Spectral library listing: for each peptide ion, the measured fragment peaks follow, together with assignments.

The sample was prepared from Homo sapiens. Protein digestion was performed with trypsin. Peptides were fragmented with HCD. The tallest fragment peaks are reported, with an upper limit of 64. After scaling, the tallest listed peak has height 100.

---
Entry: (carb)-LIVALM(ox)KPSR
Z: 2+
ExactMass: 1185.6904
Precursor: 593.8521
mz_array: [120.081, 129.102, 130.086, 136.076, 143.118, 147.113, 157.097, 157.133, 159.092, 169.133, 171.113, 173.128, 175.086, 175.119, 183.149, 185.092, 185.165, 197.128, 199.108, 199.180, 201.123, 212.103, 213.087, 213.160, 215.139, 226.119, 227.102, 227.175, 229.118, 233.165, 242.186, 244.093, 244.129, 244.165, 261.160, 262.139, 270.181, 332.196, 333.177, 334.139, 359.204, 369.250, 409.731, 427.268, 440.287, 447.223, 459.266, 480.245, 487.300, 488.209, 515.807, 524.587, 561.854, 570.336, 572.354, 601.292, 634.334, 683.419, 747.419, 754.457, 818.454, 853.527, 917.523, 982.503]
intensity_array: [100, 81, 26, 39, 11, 64, 47, 9, 10, 13, 9, 23, 14, 31, 12, 9, 41, 13, 18, 25, 28, 9, 16, 17, 13, 11, 21, 20, 19, 57, 9, 11, 12, 9, 67, 67, 71, 14, 99, 13, 19, 30, 16, 11, 16, 23, 25, 36, 11, 24, 14, 9, 19, 11, 12, 22, 15, 11, 23, 26, 45, 18, 37, 12]
ion: [null, "a(1)", null, null, null, null, "b(1)", null, null, null, null, null, null, "y(1)", null, null, null, null, null, null, null, null, null, null, null, null, null, null, null, null, "a(2)", null, null, null, null, null, "b(2)", null, null, null, "y(3)", "b(3)", "y(7)^2", "y(8)-64^2", "b(4)", null, "y(8)^2", null, "y(4)", null, "y(9)^2", null, "prec-64^2", "y(5)-64", null, null, "y(5)", "y(6)-64", "y(6)", "y(7)-64", "y(7)", "y(8)-64", "y(8)", null]
Confidence in the match: 85%